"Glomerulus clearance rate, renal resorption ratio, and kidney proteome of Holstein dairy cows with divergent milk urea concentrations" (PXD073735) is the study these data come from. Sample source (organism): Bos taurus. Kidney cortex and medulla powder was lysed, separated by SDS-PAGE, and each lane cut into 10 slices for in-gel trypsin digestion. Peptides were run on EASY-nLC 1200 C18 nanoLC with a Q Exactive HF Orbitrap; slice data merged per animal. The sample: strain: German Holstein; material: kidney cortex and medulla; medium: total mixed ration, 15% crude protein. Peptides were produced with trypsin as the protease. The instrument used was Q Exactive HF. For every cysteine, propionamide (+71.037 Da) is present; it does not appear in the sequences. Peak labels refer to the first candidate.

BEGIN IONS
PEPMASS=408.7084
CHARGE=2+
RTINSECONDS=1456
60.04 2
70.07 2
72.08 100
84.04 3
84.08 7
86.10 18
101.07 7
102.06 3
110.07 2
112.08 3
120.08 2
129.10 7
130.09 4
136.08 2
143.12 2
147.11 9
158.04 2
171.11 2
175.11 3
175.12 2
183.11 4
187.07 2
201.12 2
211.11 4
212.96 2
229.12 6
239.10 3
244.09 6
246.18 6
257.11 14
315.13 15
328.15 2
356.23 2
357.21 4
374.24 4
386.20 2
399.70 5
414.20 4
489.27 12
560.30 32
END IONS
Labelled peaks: 72.08 [imm(V)], 84.04 [imm(E-H2O)], 84.08 [imm(K-NH3)], 101.07 [imm(Q)], 102.06 [imm(E)], 129.10 [y1-H2O], 130.09 [y1-NH3], 143.12 [internal-VA-CO], 147.11 [y1], 158.04 [b1], 171.11 [internal-VA], 187.07 [internal-AD], 229.12 [a2], 239.10 [b2-H2O], 244.09 [internal-DQ], 246.18 [y2], 257.11 [b2], 315.13 [internal-ADQ], 328.15 [b3], 356.23 [y3-H2O], 357.21 [y3-NH3], 374.24 [y3], 399.70 [p-H2O++], 414.20 [internal-VADQ], 489.27 [y4], 560.30 [y5]
Candidates, best first:
* (fo)-EVADQVK, 90%
Matched intensity: 84%; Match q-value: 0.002; From protein: Parkinson disease protein 7 homolog (PARK7, Q5E946); Species: Bos taurus